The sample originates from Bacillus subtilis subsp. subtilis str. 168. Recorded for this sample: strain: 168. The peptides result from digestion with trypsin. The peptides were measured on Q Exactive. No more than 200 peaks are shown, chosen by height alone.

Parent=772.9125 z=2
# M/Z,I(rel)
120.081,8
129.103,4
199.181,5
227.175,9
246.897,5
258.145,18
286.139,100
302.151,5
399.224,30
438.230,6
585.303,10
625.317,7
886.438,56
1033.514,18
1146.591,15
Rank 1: DGLIIFPGFFGFSK, 90%
Chemical formula: C78H109N15O18
Calculated monoisotopic mass: 1543.8075 Da
Precursor error: +1.9 ppm
Protein: Aspartokinase 3 (yclM, P94417)
Location: 174-187
Species: Bacillus subtilis
Precursor neutral mass: 1543.810 Da
Residues the ladder does not order: D1-L3, P7-F9, G11-K14
Peak labels: 120.081 = immonium F, 129.103 = y(1)-H2O, 199.181 = internal LI-CO, 227.175 = internal LI, 258.145 = a(3), 286.139 = b(3), 302.151 = internal FPG, 399.224 = b(4), 438.230 = y(4), 585.303 = y(5), 886.438 = y(8), 1033.514 = y(9), 1146.591 = y(10)